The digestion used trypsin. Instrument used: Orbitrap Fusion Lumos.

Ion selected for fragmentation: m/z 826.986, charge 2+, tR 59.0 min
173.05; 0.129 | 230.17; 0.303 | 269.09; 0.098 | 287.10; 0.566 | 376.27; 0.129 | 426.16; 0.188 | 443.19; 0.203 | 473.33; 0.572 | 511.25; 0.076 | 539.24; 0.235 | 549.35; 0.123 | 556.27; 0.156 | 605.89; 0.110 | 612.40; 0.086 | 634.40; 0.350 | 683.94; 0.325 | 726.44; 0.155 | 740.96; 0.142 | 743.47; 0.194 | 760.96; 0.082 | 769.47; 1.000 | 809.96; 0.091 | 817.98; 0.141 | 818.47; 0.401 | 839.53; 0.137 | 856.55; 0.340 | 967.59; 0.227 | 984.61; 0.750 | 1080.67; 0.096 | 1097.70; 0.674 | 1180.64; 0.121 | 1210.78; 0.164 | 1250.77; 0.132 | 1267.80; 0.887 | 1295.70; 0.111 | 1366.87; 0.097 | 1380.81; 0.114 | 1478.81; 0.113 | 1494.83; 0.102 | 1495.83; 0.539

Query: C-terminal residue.
Lysine, i.e. K.

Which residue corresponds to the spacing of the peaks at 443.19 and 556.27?
The gap amounts to 113.08; the matching residue is leucine or isoleucine (L/I) at residue mass 113.08.

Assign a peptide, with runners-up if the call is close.
DGNVGLIQLNRPK(tmt) (99%)

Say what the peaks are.
769.47 = y12(2+) | 1267.80 = y9 | 984.61 = y6 | 1097.70 = y7 | 473.33 = y2 | 287.10 = b3 | 818.47 = precursor-NH3(2+) | 634.40 = y9(2+) | 856.55 = y5 | 683.94 = y10(2+) | 230.17 = tag ion | 539.24 = b6-NH3 | 967.59 = y6-NH3 | 443.19 = b5 | 743.47 = y4 | 426.16 = b5-NH3 | 1210.78 = y8 | 556.27 = b6 | 726.44 = y4-NH3 | 740.96 = y11(2+) | 817.98 = precursor-H2O(2+) | 839.53 = y5-NH3 | 1250.77 = y9-NH3 | 376.27 = y1 | 173.05 = b2 | 549.35 = y7(2+) | 1180.64 = b11 | 605.89 = y8(2+) | 269.09 = b3-H2O | 1366.87 = y10 | 1080.67 = y7-NH3 | 612.40 = y3-NH3 | 760.96 = y12-NH3(2+)

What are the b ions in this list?
b2, b3, b5, b6 and b11.